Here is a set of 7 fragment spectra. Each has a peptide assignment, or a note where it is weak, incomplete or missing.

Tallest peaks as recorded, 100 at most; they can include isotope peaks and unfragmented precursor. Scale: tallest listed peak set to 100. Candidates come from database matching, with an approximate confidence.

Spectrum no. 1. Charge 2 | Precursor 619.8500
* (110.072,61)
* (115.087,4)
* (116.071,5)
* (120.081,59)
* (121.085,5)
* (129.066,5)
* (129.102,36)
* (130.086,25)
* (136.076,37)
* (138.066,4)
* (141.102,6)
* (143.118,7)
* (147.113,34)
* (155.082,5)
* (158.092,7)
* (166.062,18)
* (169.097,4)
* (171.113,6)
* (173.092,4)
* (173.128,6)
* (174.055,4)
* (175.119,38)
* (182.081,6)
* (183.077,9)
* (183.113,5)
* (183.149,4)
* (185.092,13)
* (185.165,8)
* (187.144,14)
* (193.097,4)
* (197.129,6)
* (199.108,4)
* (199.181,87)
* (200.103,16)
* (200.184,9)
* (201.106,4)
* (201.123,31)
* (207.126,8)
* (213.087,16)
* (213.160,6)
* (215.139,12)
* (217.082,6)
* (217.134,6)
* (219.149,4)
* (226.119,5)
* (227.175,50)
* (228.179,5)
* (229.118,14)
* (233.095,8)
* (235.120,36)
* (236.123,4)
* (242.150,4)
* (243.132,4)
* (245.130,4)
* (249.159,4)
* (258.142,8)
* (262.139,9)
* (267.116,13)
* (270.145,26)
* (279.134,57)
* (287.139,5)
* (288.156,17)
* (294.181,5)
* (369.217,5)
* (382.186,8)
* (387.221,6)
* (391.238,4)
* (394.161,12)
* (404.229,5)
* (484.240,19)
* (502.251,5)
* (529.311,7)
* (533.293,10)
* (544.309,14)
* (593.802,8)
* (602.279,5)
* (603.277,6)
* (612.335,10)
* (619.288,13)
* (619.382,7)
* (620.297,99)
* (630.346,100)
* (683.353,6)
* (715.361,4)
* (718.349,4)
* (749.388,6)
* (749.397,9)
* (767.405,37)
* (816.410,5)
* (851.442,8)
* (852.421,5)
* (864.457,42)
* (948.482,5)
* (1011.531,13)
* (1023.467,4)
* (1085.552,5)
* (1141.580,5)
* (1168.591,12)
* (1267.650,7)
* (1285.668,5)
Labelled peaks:
imm(H) 110.07
imm(F) 120.08
imm(F) isotope 121.09
y1-18 129.10
y1-17 130.09
y1 147.11
internal PG 155.08
internal TL-28 187.14
internal TL-18 197.13
a2 199.18
a2 isotope 200.18
internal LD-28 201.12
internal PH-28 207.13
internal TL 215.14
internal FP-28 217.13
b2 227.18
b2 isotope 228.18
internal LD 229.12
internal PH 235.12
internal PH isotope 236.12
internal FP 245.13
y5-18^2+ 258.14
y2 262.14
internal FPH 382.19
internal PGTLD 484.24
y5 533.29
y6-18 612.34
y6 630.35
y7-18 749.40
y7 767.41
y8 864.46
y9 1011.53
Best hit: LIFPHPGTLDK picked at isotope +1
ID confidence: secure, 99%
Chemical formula: C59H92N14O15 | Bond coverage: 7 of 10

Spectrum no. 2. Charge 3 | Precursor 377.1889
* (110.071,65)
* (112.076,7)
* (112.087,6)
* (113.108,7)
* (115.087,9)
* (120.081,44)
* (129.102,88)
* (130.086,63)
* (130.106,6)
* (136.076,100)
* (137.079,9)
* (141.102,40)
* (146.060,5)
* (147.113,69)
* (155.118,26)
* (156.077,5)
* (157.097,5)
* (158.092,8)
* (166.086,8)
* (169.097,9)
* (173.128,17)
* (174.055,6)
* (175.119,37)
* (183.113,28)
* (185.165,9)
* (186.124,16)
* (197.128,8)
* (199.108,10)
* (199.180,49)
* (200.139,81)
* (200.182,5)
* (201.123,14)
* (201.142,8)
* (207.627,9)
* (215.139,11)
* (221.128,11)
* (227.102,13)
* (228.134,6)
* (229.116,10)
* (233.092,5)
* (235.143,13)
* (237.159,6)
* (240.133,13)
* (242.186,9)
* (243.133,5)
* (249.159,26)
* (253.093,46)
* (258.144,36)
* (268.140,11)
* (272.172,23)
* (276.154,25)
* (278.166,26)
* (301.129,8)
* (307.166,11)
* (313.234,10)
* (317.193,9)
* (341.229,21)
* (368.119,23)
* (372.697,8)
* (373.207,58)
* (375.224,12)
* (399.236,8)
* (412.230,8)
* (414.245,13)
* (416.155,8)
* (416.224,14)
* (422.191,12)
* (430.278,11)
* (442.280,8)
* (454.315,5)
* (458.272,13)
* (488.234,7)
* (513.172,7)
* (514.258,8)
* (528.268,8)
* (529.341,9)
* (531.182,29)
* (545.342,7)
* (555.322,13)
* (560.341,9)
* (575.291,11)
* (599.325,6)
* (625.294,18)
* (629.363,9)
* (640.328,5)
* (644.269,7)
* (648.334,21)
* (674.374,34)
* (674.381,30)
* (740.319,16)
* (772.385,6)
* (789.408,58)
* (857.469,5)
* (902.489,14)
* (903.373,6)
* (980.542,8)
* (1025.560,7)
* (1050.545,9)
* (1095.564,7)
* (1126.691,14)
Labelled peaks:
imm(H) 110.07
y1-18 129.10
y1-17 130.09
y1-18 isotope 130.11
imm(Y) 136.08
imm(Y) isotope 137.08
y1 147.11
a2 199.18
a2 isotope 200.18
y2-18 258.14
y2 276.15
internal DHD 368.12
y3 373.21
internal YDH 416.16
y4 488.23
internal YDHD 531.18
y5 625.29
y6 740.32
Best hit: LIYDHDPEK
ID confidence: secure, 99%
Chemical formula: C51H76N12O17 | Bond coverage: 6 of 8

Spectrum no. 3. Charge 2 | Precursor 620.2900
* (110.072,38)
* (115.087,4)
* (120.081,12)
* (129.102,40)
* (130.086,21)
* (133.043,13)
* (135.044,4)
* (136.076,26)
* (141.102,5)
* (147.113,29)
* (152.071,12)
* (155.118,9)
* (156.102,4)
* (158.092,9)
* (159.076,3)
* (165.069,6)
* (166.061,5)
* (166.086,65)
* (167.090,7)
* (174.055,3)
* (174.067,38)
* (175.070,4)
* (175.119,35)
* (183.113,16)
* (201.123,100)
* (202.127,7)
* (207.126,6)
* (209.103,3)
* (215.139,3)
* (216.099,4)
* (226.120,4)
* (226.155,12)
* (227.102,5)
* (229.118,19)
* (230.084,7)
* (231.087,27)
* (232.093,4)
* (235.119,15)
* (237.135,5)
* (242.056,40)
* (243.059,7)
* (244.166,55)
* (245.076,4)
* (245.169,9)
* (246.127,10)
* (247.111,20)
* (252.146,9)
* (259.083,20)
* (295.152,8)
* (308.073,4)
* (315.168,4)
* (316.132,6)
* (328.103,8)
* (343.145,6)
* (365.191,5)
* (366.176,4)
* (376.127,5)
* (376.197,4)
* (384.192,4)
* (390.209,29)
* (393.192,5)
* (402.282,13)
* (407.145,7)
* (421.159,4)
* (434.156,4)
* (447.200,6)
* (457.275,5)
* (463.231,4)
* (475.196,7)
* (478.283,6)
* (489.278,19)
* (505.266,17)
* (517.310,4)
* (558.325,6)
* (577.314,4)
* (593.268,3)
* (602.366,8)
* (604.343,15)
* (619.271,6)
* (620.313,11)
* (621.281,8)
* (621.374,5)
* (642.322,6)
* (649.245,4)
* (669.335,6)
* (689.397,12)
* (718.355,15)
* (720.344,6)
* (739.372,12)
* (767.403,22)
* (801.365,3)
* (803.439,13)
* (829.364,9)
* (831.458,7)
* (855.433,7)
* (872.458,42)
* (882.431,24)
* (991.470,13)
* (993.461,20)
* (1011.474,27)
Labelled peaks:
y1-18 129.10
y1-17 130.09
imm(C(cam)) 133.04
y1 147.11
b2-64 183.11
y2-18 226.16
y2 244.17
y2 isotope 245.17
b2 247.11
b3-64 343.15
b3 407.15
y5 457.28
y6 558.33
y7 718.36
y9 991.47
Best hit: VM(ox)C(cam)IC(cam)TGGVPK picked at isotope +2
ID confidence: favoured, 80%
Other contenders: something unlisted [outside chance, 20%]

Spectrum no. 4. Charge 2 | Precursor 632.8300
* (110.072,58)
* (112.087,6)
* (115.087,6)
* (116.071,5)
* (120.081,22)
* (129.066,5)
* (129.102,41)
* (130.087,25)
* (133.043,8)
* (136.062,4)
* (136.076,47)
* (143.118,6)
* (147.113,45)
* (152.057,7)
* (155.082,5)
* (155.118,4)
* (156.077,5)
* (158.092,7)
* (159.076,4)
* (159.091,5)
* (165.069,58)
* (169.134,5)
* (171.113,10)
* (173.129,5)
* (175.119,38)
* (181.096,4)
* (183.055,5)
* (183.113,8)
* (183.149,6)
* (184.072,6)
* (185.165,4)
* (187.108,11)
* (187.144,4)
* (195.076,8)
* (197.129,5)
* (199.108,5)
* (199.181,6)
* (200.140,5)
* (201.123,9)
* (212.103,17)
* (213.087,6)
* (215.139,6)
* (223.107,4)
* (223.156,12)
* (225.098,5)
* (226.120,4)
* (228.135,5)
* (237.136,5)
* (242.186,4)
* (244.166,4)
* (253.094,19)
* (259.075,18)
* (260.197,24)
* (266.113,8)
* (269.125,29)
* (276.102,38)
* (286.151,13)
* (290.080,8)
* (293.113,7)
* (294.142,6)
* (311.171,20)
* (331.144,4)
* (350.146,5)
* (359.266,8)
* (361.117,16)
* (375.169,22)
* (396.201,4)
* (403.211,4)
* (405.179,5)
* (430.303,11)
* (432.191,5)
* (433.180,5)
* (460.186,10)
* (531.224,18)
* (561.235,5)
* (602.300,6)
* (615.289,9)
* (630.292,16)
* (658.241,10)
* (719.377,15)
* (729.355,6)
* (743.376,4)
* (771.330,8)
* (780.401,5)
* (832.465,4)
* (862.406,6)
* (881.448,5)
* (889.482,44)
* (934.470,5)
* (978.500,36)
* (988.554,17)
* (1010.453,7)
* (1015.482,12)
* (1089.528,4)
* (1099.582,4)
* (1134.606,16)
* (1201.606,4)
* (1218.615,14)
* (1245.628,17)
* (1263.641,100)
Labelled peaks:
y1-18 129.10
y1-17 130.09
imm(C(cam)) 133.04
y1 147.11
b2-64 212.10
y2-18 242.19
b2-17 259.08
y2 260.20
b2 276.10
b3-64 311.17
internal GLC(cam) 331.14
y3 359.27
internal C(cam)EA 361.12
b3 375.17
y4 430.30
b4 432.19
internal GLC(cam)E 460.19
y6 719.38
y7 832.47
y8 889.48
y9 988.55
y10-17 1099.58
parent 1263.64
Best hit: M(ox)QVGLC(cam)EAVIK picked at isotope +1
ID confidence: secure, 99%
Chemical formula: C53H94N14O17S2 | Bond coverage: 8 of 10

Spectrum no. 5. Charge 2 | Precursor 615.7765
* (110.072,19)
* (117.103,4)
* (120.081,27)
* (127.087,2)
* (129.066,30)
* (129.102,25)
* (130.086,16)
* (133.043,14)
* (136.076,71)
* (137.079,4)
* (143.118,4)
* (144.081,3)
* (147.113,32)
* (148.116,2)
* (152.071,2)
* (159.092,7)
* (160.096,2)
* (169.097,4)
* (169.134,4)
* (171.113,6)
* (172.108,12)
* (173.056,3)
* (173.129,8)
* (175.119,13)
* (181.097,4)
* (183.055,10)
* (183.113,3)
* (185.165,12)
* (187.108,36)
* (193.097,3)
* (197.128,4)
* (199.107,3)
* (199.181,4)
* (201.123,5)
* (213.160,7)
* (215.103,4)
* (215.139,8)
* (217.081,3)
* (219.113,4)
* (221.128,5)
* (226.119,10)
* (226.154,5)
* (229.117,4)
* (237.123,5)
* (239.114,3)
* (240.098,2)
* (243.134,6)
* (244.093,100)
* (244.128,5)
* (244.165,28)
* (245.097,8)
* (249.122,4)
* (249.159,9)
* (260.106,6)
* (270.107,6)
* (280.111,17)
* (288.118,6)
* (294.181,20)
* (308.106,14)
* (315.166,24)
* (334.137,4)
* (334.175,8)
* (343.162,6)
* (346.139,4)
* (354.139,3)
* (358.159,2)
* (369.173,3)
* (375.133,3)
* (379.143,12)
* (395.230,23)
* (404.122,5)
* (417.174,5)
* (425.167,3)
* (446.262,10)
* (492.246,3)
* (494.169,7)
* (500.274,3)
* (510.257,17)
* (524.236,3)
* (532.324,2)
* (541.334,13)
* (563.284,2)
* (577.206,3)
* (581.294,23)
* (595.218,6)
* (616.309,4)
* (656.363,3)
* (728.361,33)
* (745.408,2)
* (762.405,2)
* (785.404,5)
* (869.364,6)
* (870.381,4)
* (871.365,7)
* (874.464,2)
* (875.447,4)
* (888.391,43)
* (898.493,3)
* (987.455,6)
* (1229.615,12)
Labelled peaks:
imm(F) 120.08
b2 129.07
y1-18 129.10
y1-17 130.09
imm(C(cam)) 133.04
y1 147.11
y1 isotope 148.12
b3 244.09
b3 isotope 245.10
internal ADT-18 270.11
internal ADT 288.12
y2 294.18
a4 315.17
internal FAD 334.14
b4 343.16
internal DVC(cam) 375.13
internal C(cam)FA 379.14
y3 395.23
y4-18 492.25
internal C(cam)FAD 494.17
y4 510.26
y5-18 563.28
y5 581.29
y6 728.36
y7-18 870.38
y7-17 871.37
y7 888.39
y8 987.46
Best hit: AGDVC(cam)FADTFK
ID confidence: secure, 99%
Chemical formula: C54H79N13O18S | Bond coverage: 9 of 10

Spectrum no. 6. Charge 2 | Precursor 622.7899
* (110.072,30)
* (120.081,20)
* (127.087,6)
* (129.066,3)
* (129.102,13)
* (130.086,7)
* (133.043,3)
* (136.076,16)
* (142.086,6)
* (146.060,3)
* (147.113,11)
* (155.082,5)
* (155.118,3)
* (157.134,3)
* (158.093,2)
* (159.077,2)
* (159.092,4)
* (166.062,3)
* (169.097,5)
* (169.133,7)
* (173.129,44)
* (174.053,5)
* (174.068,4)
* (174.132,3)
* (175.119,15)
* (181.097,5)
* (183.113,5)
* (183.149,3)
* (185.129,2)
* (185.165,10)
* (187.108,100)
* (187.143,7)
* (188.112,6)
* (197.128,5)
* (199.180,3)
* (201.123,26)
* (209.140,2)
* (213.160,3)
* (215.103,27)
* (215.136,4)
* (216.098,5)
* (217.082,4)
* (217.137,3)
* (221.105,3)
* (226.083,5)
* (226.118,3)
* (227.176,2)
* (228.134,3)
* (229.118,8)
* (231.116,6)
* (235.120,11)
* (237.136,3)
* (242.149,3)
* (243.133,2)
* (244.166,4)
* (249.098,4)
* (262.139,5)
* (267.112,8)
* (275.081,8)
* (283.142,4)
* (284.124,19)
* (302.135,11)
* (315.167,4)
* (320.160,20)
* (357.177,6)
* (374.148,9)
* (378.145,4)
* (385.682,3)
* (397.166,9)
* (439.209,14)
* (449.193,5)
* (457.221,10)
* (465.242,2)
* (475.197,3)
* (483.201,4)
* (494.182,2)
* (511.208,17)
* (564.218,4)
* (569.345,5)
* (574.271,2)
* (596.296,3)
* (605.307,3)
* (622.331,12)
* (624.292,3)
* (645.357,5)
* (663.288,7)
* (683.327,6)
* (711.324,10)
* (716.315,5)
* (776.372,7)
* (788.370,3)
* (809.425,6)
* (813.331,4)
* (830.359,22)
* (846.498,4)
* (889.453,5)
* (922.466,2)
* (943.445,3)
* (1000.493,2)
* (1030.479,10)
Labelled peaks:
imm(H) 110.07
imm(F) 120.08
imm(C(cam)) 133.04
a2 187.11
a2 isotope 188.11
b2 215.10
b3-18 284.12
b3 302.14
internal SIN 315.17
y3 320.16
internal NC(cam)V 374.15
internal C(cam)VH 397.17
y4-18 439.21
y4 457.22
internal SINC(cam) 475.20
internal NC(cam)VH 511.21
y6 716.32
b7 788.37
y7-17 813.33
y7 830.36
y8 943.45
y9 1030.48
Best hit: DVSINC(cam)VHPGF
ID confidence: secure, 99%
Chemical formula: C54H81N15O17S | Bond coverage: 6 of 10

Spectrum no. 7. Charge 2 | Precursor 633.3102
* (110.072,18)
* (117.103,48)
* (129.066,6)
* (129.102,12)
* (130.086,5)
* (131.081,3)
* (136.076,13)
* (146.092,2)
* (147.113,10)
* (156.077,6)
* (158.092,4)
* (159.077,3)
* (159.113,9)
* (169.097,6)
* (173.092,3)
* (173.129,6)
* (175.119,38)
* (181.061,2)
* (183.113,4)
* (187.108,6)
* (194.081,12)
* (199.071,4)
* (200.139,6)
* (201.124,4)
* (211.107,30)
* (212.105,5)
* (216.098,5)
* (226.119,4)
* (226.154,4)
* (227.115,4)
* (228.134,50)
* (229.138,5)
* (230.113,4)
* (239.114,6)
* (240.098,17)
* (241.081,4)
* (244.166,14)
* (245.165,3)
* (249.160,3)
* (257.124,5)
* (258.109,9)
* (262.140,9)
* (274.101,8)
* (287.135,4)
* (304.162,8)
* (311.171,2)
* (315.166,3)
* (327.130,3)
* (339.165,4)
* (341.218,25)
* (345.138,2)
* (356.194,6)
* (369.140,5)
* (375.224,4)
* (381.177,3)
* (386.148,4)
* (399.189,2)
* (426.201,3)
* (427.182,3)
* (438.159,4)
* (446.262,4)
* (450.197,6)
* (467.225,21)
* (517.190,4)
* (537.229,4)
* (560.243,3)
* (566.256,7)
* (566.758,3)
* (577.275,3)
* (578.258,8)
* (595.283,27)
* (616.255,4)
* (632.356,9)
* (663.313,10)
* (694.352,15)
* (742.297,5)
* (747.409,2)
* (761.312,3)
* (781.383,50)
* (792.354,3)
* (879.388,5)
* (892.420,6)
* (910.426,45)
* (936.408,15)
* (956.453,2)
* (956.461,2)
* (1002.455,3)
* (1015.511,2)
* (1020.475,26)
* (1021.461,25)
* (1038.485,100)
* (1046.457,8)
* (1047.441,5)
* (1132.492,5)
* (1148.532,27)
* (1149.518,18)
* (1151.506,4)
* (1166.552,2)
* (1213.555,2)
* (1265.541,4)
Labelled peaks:
imm(Y) 136.08
y1-17 158.09
internal SV-28 159.11
internal SV-18 169.10
y1 175.12
internal SV 187.11
a2 200.14
b2-17 211.11
b2 228.13
b2 isotope 229.14
internal QE-28 230.11
internal QE-18 240.10
internal QQ 257.12
internal QE 258.11
y2-17 287.14
y2 304.16
internal SVQ 315.17
internal QES-18 327.13
b3-17 339.17
internal QES 345.14
b3 356.19
y3-17 450.20
y3 467.23
y4-18 577.28
y4-17 578.26
y4 595.28
y5 694.35
y6 781.38
y7-18 892.42
y7 910.43
y8-18 1020.48
y8-17 1021.46
y8 1038.49
y9-18 1148.53
y9-17 1149.52
y9 1166.55
Best hit: VQQESVQYER
ID confidence: secure, 99%
Chemical formula: C53H84N16O20 | Bond coverage: 9 of 9 | Protein's organism: Spodoptera frugiperda

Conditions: Species listed for the study: Spodoptera frugiperda and Trichoplusia ni. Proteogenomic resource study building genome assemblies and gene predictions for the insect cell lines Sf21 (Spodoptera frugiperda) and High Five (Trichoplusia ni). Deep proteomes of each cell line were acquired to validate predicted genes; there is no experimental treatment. Protein cleavage by trypsin. Where isotope peaks gave a fragment's charge, it was converted to its singly charged m/z.